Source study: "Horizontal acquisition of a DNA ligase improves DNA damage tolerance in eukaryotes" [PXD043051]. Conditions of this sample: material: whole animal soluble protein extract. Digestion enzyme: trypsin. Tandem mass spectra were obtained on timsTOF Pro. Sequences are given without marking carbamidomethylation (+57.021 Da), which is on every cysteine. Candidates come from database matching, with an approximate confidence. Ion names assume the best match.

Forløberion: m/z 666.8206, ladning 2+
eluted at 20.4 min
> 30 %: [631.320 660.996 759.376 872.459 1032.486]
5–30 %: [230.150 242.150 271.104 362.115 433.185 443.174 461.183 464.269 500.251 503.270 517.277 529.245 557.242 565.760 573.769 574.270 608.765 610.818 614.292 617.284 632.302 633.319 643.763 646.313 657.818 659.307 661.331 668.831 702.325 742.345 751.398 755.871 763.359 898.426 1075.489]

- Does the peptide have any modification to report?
  The answer is no.

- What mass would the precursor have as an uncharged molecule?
  1331.627 Da, found by subtracting 1.00728 from the m/z and multiplying the difference by 2.

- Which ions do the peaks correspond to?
  517.277: y4; 631.320: y5 +N; 759.376: y6 +Q; 872.459: y7 +L; 1032.486: y8 +C; 573.769: y9++ +N; 617.284: y10++ +S; 461.183: b4; 574.270: b5 +L; 702.325: b6 +Q; 500.251: y4-NH3; 614.292: y5-NH3; 742.345: y6-NH3; 608.765: y10-NH3++; 443.174: b4-H2O; 557.242: b5-NH3; 433.185: a4; 657.818: parent-H2O++; 242.150: LQ internal; 362.115: SNC internal

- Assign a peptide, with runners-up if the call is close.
    VSNCLQNDNIR - secure

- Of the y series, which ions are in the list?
  y4, y5, y6, y7, y8, y9 and y10.

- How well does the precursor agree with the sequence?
  The mass error is +1.1 ppm, as the calculated m/z is 666.8199.

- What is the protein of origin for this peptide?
  DNA replication licensing factor MCM2 (EDS130_LOCUS37524, A0A815MMA5, Adineta ricciae), residues 260 to 270; number of other genes with the same peptide: 7.